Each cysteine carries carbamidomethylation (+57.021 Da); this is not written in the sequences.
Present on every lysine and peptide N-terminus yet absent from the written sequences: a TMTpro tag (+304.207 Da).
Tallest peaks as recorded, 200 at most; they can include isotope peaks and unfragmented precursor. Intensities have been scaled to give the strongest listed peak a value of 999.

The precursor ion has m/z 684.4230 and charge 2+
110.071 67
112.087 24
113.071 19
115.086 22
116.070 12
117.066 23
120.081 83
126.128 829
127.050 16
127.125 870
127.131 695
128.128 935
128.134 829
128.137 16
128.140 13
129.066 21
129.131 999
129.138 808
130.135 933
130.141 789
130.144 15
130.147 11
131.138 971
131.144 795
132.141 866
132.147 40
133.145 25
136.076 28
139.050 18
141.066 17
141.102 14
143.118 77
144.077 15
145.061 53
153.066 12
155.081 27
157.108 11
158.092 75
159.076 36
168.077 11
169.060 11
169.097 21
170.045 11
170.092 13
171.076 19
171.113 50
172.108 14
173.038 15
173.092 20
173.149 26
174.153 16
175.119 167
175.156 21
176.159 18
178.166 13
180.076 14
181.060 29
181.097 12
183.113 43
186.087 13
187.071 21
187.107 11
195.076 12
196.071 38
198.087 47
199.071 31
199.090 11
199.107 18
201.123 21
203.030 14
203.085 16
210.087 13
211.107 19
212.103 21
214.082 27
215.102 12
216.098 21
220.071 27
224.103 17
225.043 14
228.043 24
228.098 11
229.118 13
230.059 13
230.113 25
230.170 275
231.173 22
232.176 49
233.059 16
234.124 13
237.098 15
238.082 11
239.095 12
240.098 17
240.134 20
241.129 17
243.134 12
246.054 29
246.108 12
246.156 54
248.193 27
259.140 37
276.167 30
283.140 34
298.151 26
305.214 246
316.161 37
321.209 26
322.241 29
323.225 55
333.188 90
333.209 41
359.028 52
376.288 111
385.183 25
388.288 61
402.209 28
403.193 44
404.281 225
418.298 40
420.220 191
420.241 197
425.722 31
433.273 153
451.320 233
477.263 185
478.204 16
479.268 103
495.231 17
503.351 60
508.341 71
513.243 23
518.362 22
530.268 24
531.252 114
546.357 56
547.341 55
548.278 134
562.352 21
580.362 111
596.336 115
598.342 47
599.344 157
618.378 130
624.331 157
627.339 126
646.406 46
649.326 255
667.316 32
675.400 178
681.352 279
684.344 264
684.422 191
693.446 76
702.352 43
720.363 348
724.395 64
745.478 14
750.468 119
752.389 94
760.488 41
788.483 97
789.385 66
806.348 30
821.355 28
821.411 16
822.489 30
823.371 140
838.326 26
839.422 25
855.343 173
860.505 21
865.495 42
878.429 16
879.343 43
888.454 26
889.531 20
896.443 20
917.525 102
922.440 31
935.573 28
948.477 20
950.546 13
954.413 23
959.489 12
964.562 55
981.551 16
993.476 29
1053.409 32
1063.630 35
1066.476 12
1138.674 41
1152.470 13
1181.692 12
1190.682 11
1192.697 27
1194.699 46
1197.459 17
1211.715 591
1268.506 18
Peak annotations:
126.13  reporter ion
127.13  reporter ion
127.13  reporter ion
128.13  reporter ion
128.13  reporter ion
128.14  reporter ion
128.14  reporter ion
129.13  reporter ion
129.14  reporter ion
130.14  reporter ion
130.14  reporter ion
130.14  reporter ion
130.15  reporter ion
131.14  reporter ion
131.14  reporter ion
132.14  reporter ion
132.15  reporter ion
133.15  reporter ion
305.21  intact tag
376.29  a1
404.28  b1
451.32  y1
503.35  b2
562.35  y2-H2O
580.36  y2
618.38  b3
675.40  b4
684.42  precursor++
693.45  y3
750.47  y4
760.49  a5
788.48  b5
865.50  y5
889.53  a6
917.53  b6
964.56  y6
First choice: VVDGLEK
Match probability: 99%
Mods: only the fixed ones
Error: -0.2 ppm
Intensity explained: 61%
Bond coverage: 6 of 6
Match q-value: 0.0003
Residues the ladder does not order: none

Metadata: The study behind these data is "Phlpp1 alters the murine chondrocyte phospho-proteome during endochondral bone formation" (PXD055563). Material from Mus musculus was analysed. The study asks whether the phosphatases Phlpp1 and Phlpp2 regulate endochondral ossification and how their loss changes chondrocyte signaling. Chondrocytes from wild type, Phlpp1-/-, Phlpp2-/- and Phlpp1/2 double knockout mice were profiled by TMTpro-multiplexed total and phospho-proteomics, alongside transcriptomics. Sample details: material: chondrocytes; extract: total protein (unenriched); fraction: 03. Enzyme: trypsin. The mass spectrometer was Orbitrap Fusion Lumos.